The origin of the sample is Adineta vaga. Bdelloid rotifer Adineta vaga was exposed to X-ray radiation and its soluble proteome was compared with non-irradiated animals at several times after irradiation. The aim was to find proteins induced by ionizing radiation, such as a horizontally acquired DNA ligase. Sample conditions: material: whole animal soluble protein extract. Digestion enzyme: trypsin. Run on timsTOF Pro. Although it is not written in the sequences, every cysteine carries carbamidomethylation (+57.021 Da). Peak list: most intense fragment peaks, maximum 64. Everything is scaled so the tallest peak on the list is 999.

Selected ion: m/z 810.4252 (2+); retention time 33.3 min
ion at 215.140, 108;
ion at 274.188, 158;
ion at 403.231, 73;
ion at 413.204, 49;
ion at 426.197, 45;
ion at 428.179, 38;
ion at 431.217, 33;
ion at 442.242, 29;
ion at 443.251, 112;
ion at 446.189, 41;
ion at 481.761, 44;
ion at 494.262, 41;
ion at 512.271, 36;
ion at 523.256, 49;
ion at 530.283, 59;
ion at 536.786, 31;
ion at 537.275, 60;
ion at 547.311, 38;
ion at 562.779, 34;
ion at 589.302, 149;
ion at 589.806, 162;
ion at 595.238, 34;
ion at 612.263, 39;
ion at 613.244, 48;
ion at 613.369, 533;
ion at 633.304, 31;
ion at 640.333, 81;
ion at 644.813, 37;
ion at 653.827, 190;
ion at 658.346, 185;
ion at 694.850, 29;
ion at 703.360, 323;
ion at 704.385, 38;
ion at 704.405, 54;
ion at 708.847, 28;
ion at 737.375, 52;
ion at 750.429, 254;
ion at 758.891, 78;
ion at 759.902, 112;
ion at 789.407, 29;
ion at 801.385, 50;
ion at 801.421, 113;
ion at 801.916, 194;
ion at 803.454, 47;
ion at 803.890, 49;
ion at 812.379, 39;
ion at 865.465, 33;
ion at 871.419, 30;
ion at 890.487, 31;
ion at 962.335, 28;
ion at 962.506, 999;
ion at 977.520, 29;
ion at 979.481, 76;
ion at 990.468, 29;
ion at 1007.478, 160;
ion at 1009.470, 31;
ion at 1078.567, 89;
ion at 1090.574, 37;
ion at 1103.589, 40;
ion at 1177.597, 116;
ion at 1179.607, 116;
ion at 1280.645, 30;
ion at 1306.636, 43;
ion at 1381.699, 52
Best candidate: TLVESQPDHPVE(+14.02)VR
P(correct): 0.50
Ion assignments:
- b2, 215.140
- y2, 274.188
- int. SQPD, 428.179
- b4, 443.251
- y8(2+), 481.761
- b5-H2O, 512.271
- b5, 530.283
- y9-H2O(2+), 536.786
- y9-NH3(2+), 537.275
- y10(2+), 589.302
- y10(2+) 13C, 589.806
- y5, 613.369
- b6-H2O, 640.333
- y11-H2O(2+), 644.813
- y11(2+), 653.827
- b6, 658.346
- y12-NH3(2+), 694.850
- y12(2+), 703.360
- b7-H2O, 737.375
- y6, 750.429
- y13(2+), 759.902
- p-H2O(2+), 801.421
- p-NH3(2+), 801.916
- y7, 865.465
- y8, 962.506
- a9, 979.481
- b9-NH3, 990.468
- b9, 1007.478
- y9, 1090.574
- y10, 1177.597
- y11, 1306.636